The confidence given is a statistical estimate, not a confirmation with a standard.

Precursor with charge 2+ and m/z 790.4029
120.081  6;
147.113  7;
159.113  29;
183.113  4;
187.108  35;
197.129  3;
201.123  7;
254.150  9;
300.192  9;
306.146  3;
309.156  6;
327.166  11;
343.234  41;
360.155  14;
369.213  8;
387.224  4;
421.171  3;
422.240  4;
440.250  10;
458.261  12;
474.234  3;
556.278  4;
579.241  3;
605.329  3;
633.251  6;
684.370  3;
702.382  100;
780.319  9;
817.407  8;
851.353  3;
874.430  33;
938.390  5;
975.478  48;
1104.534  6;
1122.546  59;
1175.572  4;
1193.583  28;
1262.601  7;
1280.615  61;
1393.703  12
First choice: SVISAFTGDPFDPVK - firm, 99%
Modified residues: none
Annotated peaks:
702.382 y6
1280.615 y12
1122.546 b11
975.478 b10
343.234 y3
187.108 b2
874.430 y8
159.113 a2
1193.583 y11
360.155 int(DPF)
458.261 b5
1393.703 y13
440.250 b5-18
300.192 b3
369.213 b4-18
817.407 y7
201.123 int(IS)
147.113 y1
1262.601 y12-18
1104.534 b11-18
120.081 Imm-F
1175.572 y11-18
387.224 b4
183.113 int(IS-18)
556.278 int(PFDPV)
605.329 b6
306.146 int(SAF)
421.171 int(FTGD)
197.129 int(PV)
684.370 y6-18

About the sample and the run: Cleaved with trypsin. The spectra were recorded on Orbitrap Exploris 480.